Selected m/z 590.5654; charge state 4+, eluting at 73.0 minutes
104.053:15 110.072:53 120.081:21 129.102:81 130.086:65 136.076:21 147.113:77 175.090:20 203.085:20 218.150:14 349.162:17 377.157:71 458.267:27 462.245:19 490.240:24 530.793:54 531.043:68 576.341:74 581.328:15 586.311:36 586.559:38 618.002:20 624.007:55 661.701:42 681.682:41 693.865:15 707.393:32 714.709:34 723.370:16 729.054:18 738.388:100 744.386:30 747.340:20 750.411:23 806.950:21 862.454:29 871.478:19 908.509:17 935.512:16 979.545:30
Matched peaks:
y1+ +K 147.11
y2+ +A 218.15
y8++ 458.27
y12++ 693.87
y13++ +L 750.41
y14++ +L 806.95
y16++ +EQ 935.51
y16+++ 624.01
y17+++ +I 661.70
y18+++ +H 707.39
y18++++ 530.79
b3+ +[Gln->pyro-Glu]-QQH 377.16
b4+ +I 490.24
b6+ +EQ 747.34
b17+++ 681.68
b18+++ +V 714.71
b19+++ +A 738.39
y1-H2O+ 129.10
y1-NH3+ 130.09
y15-NH3++ 862.45
a3+ 349.16
a4+ 462.25
precursor-NH3++++ 586.31
Imm-H 110.07
y18++++ iso1 531.04
precursor-NH3++++ iso1 586.56
Potential peptides:
- [Gln->pyro-Glu]-QQHIEQLLAERDLERAEVAK	firm
Modifications: cyclisation to pyroglutamate on the N-terminus; Chemical formula: C101H167N31O34; Monoisotopic mass: 2358.2292 Da; Precursor mass error: +1.4 ppm; Share of listed intensity explained: 76%; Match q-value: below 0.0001; Residues whose order the peaks leave open: Q1-Q2, E5-Q6, A9-D12, L13-E17

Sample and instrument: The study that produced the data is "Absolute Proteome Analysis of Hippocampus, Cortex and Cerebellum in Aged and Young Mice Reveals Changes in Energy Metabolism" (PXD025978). organism=Mus musculus. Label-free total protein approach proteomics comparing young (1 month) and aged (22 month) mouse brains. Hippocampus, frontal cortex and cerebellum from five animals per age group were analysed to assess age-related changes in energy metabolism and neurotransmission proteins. Sample details: strain: C57BL/10J; extract: SDS lysate, MED FASP LysC and trypsin digest. Digested with trypsin. Acquisition details: instrument Q Exactive HF, fragmentation HCD.